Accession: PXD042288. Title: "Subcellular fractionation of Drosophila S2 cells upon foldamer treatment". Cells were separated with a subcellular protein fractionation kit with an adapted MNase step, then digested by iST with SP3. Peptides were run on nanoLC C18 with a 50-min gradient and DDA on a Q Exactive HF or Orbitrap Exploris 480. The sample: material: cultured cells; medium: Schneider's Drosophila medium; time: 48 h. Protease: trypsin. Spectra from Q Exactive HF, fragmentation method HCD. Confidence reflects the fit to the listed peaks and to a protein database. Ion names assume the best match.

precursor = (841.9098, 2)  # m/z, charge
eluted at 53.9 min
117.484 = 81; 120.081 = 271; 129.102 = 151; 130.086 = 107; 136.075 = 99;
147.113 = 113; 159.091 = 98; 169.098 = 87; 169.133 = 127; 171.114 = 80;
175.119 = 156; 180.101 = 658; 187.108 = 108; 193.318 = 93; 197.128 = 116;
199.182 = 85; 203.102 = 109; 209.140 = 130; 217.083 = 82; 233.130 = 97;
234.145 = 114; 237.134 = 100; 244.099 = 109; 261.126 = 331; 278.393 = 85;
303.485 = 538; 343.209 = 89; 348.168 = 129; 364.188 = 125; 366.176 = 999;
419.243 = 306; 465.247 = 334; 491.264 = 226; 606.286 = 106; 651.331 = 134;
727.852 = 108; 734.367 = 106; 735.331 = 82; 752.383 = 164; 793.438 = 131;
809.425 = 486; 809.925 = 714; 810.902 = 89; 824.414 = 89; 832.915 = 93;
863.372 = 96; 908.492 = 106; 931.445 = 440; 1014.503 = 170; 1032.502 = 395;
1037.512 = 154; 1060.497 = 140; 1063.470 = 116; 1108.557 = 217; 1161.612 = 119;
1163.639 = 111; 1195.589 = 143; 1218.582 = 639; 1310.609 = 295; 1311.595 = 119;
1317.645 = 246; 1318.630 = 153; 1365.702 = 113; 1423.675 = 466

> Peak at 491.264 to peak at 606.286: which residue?
For a gap of 115.022, the match is aspartate (D), with residue mass 115.027.

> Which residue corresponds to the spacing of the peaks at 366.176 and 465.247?
It works out to 99.071, which fits valine (V) (residue mass 99.068).

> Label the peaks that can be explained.
147.113  y1 +K
491.264  y4 +GTW
606.286  y5 +D
735.331  y6 +E
931.445  y8 +PV
1032.502  y9 +T
1218.582  y10 +W
1317.645  y11 +V
727.852  y12++ +H
366.176  b3 +DIH
465.247  b4 +V
651.331  b5 +W
752.383  b6 +T
129.102  y1-H2O
130.086  y1-NH3
1014.503  y9-H2O
348.168  b3-H2O
734.367  b6-H2O
832.915  prec-H2O++
159.091  immonium W

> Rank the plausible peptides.
#1 DIHVWTPVEDGTWK	99%

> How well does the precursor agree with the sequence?
The calculated value is m/z 841.9123, and the resulting error is -3.0 ppm.

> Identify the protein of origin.
Glutamate-rich WD repeat-containing protein 1 (l(2)09851, Q8SYL1), residues 246 to 259.

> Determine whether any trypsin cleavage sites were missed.
There are none.

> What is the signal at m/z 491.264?
The signal at m/z 491.264 is annotated y4: the last 4 residues (GTWK), charge 1+.